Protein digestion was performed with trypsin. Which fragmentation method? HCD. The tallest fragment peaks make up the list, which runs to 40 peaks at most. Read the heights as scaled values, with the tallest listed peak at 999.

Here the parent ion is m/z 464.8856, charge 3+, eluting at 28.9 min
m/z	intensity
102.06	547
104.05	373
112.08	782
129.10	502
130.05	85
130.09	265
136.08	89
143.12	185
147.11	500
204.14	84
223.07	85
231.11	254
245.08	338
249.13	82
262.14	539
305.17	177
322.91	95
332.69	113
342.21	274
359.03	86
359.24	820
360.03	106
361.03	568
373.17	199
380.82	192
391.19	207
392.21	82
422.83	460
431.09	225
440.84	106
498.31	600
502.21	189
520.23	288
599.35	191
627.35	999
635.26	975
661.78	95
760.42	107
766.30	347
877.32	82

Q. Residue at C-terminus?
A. Lysine, K.

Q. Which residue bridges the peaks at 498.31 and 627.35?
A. Subtraction gives 129.04, which matches the residue mass of glutamate (E) (129.04).

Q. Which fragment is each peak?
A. 147.11 = y(1); 262.14 = y(2); 391.19 = y(3); 520.23 = y(4); 635.26 = y(5); 766.30 = y(6); 498.31 = b(4); 627.35 = b(5); 129.10 = y(1)-H2O; 130.09 = y(1)-NH3; 373.17 = y(3)-H2O; 502.21 = y(4)-H2O; 877.32 = y(7)-H2O; 305.17 = b(5)-H2O 2+; 143.12 = a(1); 342.21 = a(3); 599.35 = a(5); 245.08 = internal DE; 102.06 = imm. E; 104.05 = imm. M

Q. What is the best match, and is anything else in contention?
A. [Acetyl]-KQAKEMDEEDK
Probability: 95%
Lower-ranked matches: none found

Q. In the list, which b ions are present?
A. b4 and b5.